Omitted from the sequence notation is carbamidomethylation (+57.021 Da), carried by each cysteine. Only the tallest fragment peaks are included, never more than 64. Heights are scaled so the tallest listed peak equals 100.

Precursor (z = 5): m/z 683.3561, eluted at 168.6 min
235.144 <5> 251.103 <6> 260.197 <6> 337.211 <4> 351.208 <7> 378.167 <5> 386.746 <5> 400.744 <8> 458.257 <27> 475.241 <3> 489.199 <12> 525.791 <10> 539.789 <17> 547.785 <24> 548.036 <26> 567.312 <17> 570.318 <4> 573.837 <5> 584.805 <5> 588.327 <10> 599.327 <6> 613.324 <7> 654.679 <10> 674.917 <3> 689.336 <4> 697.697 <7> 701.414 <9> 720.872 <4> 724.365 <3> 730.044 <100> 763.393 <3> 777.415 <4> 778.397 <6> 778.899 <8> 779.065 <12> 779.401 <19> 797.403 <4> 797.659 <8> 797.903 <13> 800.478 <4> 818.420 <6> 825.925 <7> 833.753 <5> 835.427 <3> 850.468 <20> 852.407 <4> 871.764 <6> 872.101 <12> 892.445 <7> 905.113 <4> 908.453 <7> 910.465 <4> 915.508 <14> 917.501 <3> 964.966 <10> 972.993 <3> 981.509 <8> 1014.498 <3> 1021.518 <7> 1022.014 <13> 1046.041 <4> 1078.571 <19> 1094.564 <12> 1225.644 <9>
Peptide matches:
#1 ILHSHLVDYFPEFDGPQRDAQAAREFILK, probability 0.90
Mods: none
Molecular formula: C157H234N42O44
Monoisotopic mass: 3411.7364 Da
Explained intensity: 62%
Cleavages seen: 11 of 28
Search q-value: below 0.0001
Taxon: Mus musculus
Order not fixed by the main ion series: I1-H5, F13-D14, G15-D19, A20-I27, L28-K29
What each peak is: 260.197 y_2 | 351.208 b_6²⁺ | 378.167 internal-VDY | 400.744 b_7²⁺ | 458.257 b_8²⁺ | 475.241 internal-LHSH | 489.199 internal-PEFD | 539.789 b_9²⁺ | 567.312 y_15³⁺ | 570.318 b_5-H2O | 573.837 y_10²⁺ | 588.327 b_5 | 613.324 b_10²⁺ | 654.679 y_17³⁺ | 697.697 y_18³⁺ | 701.414 b_6 | 730.044 y_19³⁺ | 779.065 y_20³⁺ | 779.401 y_20³⁺ 13C | 800.478 b_7 | 850.468 y_15²⁺ | 871.764 y_22³⁺ | 872.101 y_22³⁺ 13C | 915.508 b_8 | 981.509 y_17²⁺ | 1046.041 y_18²⁺ | 1078.571 b_9 | 1094.564 y_19²⁺ | 1225.644 b_10

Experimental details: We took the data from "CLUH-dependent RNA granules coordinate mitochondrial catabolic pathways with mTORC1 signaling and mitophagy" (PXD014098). Derived from Mus musculus. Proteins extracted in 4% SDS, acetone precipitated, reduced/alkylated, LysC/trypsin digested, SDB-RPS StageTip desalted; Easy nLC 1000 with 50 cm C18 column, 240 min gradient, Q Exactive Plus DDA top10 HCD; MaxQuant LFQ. Conditions of this sample: material: primary hepatocytes; genotype: liver-specific Cluh knockout. Protease for the digest: trypsin. MS2 fragmentation method: HCD.